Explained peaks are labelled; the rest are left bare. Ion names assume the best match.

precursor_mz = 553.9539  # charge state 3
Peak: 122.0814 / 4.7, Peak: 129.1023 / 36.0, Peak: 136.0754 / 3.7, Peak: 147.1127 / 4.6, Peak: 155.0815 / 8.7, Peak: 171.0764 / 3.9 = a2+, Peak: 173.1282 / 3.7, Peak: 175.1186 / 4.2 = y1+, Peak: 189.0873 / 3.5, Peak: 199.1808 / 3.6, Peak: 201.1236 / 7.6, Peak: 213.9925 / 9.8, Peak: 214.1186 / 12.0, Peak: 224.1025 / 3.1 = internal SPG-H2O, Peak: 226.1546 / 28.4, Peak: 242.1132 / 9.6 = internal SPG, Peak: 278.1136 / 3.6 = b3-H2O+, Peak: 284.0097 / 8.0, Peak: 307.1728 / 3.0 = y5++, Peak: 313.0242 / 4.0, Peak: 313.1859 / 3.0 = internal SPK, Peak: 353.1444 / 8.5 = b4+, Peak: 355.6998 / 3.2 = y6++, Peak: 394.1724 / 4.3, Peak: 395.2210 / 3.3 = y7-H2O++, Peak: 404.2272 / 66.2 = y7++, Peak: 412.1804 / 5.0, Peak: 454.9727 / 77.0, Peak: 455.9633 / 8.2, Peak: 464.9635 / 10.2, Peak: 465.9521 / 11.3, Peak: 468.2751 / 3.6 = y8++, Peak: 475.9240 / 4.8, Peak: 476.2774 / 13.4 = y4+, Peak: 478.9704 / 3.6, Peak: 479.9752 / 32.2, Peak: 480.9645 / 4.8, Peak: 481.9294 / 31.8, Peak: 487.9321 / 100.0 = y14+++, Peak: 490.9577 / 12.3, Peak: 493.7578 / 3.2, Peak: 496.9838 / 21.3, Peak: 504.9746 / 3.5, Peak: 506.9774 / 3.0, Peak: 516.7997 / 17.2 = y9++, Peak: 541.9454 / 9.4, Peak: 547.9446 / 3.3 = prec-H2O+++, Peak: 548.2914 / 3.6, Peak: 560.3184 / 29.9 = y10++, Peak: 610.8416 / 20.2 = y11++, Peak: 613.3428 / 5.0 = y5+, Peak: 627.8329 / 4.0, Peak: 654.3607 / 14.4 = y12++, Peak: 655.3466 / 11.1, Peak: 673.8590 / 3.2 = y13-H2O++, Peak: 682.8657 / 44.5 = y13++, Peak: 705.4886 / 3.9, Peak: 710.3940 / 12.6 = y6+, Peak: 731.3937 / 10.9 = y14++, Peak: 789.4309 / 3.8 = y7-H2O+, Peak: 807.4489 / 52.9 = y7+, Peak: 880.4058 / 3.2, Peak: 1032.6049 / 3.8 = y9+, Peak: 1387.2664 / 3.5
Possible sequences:
1) [Gln->pyro-Glu]-QSPGSTSPKPPHTLSR | 0.99
Chemical formula: C71H114N22O24
Theoretical neutral mass: 1658.8376 Da
Precursor mass error: +1.3 ppm
Bond coverage: 12 of 15
Species: Homo sapiens
Residues whose order the peaks leave open: Q1-S2, T13-S15

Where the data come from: The sample was obtained from Homo sapiens. enzyme=trypsin. Fragmentation technique: HCD.